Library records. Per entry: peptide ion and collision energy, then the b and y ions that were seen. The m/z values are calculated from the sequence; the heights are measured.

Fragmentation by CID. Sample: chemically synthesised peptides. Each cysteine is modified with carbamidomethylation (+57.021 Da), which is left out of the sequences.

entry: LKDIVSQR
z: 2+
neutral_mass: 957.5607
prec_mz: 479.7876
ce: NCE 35
mzs: [175.119, 235.652, 242.186, 303.178, 357.213, 390.210, 423.246, 470.297, 489.278, 569.366, 602.362, 656.398, 717.389, 784.456, 845.484]
intensities: [4, 10, 18, 2, 12, 21, 30, 31, 26, 8, 20, 1, 100, 2, 1]
ion: ["y1", "b4 2+", "b2", "y2", "b3", "y3", "y7 2+", "b4", "y4", "b5", "y5", "b6", "y6", "b7", "y7"]

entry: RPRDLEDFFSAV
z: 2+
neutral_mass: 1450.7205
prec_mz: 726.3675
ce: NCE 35
mzs: [254.161, 276.155, 384.212, 410.262, 423.224, 441.725, 515.259, 525.289, 570.292, 588.793, 632.309, 638.373, 648.317, 667.828, 767.416, 882.443, 927.446, 1198.574, 1295.627]
intensities: [17, 4, 7, 5, 2, 100, 9, 25, 9, 14, 13, 5, 1, 25, 9, 33, 10, 11, 5]
ion: ["b2", "y3", "b6 2+", "b3", "y4", "b7 2+", "b8 2+", "b4", "y5", "b9 2+", "b10 2+", "b5", "y11 2+", "b11 2+", "b6", "b7", "y8", "y10", "y11"]

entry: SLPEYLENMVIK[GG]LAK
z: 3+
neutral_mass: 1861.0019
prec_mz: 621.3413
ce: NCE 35
mzs: [201.123, 686.456, 832.409]
intensities: [3, 1, 100]
ion: ["b2", "y5", "b7"]

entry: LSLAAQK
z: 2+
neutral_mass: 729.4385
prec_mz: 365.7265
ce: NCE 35
mzs: [147.113, 201.123, 265.668, 275.171, 309.184, 314.207, 346.208, 385.245, 417.246, 456.282, 530.330, 584.340, 617.362]
intensities: [2, 38, 6, 1, 11, 3, 10, 4, 29, 1, 100, 2, 37]
ion: ["y1", "b2", "y5 2+", "y2", "y6 2+", "b3", "y3", "b4", "y4", "b5", "y5", "b6", "y6"]

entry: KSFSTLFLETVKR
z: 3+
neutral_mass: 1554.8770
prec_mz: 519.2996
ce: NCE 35
mzs: [175.119, 201.645, 225.621, 252.169, 303.214, 316.690, 373.232, 402.282, 406.221, 446.766, 450.235, 462.763, 503.330, 551.282, 553.832, 597.348, 627.342, 632.373, 664.366, 670.882, 691.390, 714.398, 745.457, 811.435, 892.525, 924.519]
intensities: [4, 3, 1, 3, 4, 1, 6, 8, 2, 5, 1, 2, 18, 2, 3, 7, 1, 17, 8, 32, 3, 100, 9, 7, 6, 2]
ion: ["y1", "y3 2+", "b4 2+", "y4 2+", "y2", "y5 2+", "y6 2+", "y3", "b7 2+", "y7 2+", "b4", "b8 2+", "y4", "b5", "y9 2+", "y10 2+", "b11 2+", "y5", "b6", "y11 2+", "b12 2+", "y12 2+", "y6", "b7", "y7", "b8"]

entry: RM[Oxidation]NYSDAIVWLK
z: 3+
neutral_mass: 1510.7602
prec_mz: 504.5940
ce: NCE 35
mzs: [147.113, 260.197, 273.176, 291.129, 304.144, 329.718, 334.645, 365.237, 392.158, 418.187, 422.750, 427.677, 446.276, 466.266, 484.219, 533.753, 545.345, 547.798, 581.250, 604.819, 626.793, 658.429, 668.282, 678.337, 683.335, 729.466, 783.309, 844.493, 854.346, 931.525, 967.430]
intensities: [2, 11, 4, 5, 7, 10, 18, 11, 14, 5, 10, 48, 18, 4, 92, 26, 100, 3, 8, 7, 13, 38, 9, 1, 44, 12, 14, 18, 18, 3, 3]
ion: ["y1", "y2", "y4 2+", "b4 2+", "b2", "y5 2+", "b5 2+", "y6 2+", "b6 2+", "b3", "y7 2+", "b7 2+", "y3", "y8 2+", "b8 2+", "b9 2+", "y4", "y9 2+", "b4", "y10 2+", "b10 2+", "y5", "b5", "y11 2+", "b11 2+", "y6", "b6", "y7", "b7", "y8", "b8"]